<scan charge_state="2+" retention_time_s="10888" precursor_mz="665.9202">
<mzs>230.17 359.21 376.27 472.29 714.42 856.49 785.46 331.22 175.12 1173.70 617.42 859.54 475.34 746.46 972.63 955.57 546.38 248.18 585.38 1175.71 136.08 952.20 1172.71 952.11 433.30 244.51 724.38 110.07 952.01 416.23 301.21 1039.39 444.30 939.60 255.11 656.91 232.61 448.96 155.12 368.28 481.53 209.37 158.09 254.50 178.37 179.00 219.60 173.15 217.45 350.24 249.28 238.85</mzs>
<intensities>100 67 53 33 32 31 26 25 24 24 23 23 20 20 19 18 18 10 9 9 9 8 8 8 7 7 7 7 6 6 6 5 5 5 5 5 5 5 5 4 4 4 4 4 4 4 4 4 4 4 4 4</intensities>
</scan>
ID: [TMT6plex]-ELLEAAVK[TMT6plex] [very high, 99%]
PTMs: a TMT 6/10/11-plex tag on the N-terminus and a TMT 6/10/11-plex tag on K8; Chemical formula: C55[13C]8H109N11[15N]2O17; Calculated mass: 1329.8273 Da; Precursor error: -1.1 ppm; Intensity explained: 70%; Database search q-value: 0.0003; Protein: Flagellar radial spoke protein 2 (RSP2, Q6UBQ3); Position in protein: 105-112; Species: Chlamydomonas reinhardtii; Precursor neutral mass: 1329.826 Da
Labelled peaks: whole tag 230.17, a1 331.22, b1 359.21, y1 376.27, a2 444.30, b2 472.29, y2 475.34, y3 546.38, b3 585.38, y4 617.42, precursor-H2O^2 656.91, b4 714.42, y5 746.46, b5 785.46, b6 856.49, y6 859.54, b7 955.57, y7 972.63

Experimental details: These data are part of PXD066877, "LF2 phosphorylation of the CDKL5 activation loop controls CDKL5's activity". Biological source: Chlamydomonas reinhardtii. Recorded for this sample: method: TMT 6-plex, Q Exactive Plus. Proteins were digested with trypsin. Ion dissociation was performed by HCD.